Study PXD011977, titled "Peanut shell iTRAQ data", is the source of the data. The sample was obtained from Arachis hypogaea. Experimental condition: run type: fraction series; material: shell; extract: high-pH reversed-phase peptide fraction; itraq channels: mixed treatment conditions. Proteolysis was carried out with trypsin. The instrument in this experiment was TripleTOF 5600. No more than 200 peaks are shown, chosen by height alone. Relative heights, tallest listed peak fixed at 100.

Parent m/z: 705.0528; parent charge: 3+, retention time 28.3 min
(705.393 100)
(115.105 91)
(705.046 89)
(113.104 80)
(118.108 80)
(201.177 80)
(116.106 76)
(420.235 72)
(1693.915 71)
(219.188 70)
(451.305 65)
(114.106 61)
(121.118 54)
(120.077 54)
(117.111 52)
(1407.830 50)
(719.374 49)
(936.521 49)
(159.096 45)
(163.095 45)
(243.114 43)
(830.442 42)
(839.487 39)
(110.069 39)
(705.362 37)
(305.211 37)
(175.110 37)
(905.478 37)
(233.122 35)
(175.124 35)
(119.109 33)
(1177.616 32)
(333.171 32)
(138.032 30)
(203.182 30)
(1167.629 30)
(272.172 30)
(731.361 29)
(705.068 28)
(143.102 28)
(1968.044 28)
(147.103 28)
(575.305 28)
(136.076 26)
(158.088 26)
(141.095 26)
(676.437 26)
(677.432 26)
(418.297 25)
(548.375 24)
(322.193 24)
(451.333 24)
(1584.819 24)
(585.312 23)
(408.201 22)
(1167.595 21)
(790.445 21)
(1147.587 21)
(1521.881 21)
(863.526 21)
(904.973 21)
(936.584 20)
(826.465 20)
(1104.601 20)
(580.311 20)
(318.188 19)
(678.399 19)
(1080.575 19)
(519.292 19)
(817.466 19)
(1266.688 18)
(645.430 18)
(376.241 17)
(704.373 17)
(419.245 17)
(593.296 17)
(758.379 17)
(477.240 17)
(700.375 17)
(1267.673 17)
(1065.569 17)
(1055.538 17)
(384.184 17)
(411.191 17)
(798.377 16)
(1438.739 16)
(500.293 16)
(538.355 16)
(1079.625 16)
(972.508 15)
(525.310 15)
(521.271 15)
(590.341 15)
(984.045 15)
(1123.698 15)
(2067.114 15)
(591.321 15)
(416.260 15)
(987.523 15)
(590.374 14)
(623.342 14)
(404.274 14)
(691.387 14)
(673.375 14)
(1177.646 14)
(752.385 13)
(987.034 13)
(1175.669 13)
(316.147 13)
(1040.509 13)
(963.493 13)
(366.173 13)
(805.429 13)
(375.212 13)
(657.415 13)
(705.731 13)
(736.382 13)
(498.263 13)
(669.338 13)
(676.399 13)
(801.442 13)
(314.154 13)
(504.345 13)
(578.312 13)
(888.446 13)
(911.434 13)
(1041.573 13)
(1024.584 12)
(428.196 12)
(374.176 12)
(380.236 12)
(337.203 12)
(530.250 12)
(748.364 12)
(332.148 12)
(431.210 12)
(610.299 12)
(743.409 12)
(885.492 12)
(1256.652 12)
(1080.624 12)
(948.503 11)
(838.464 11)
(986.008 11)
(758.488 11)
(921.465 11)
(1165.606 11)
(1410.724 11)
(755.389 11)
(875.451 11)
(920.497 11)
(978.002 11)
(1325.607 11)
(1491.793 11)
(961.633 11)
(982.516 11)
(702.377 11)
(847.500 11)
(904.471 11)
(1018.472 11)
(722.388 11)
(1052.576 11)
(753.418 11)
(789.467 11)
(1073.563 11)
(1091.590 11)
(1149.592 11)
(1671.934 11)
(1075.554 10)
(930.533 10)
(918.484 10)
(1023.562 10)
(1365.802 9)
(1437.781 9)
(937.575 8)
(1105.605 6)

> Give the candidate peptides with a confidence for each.
[+304.2054]-DGDRVVSGSPYFLGAIR [confident]

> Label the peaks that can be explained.
113.104 (reporter) | 114.106 (reporter) | 115.105 (reporter) | 116.106 (reporter) | 117.111 (reporter) | 118.108 (reporter) | 119.109 (reporter) | 121.118 (reporter) | 136.076 (Y immonium) | 416.260 (y(4)) | 420.235 (b(1)) | 575.305 (y(11)-18^2+) | 580.311 (b(9)-18^2+) | 719.374 (b(11)^2+) | 731.361 (b(4)-17) | 830.442 (b(5)-17) | 838.464 (y(16)-18^2+) | 839.487 (y(7)) | 904.471 (b(15)-18^2+) | 904.973 (b(15)-17^2+) | 905.478 (b(15)-17^2+ iso1) | 936.521 (y(8)) | 1023.562 (y(9)) | 1073.563 (b(8)-17) | 1080.575 (y(10)) | 1149.592 (y(11)-18) | 1167.629 (y(11)) | 1177.616 (b(9)) | 1256.652 (b(10)-18) | 1266.688 (y(12)) | 1521.881 (y(14)) | 1584.819 (b(12)) | 1693.915 (y(16))

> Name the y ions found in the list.
y4, y7, y8, y9, y10, y11, y12, y14 and y16.

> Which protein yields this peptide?
Uncharacterized protein (Ahy_A05g023777, A0A445D4P0), residues 27 to 43.

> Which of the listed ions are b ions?
b1, b9, b11 and b12.

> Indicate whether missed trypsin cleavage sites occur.
After R4; 1 in total.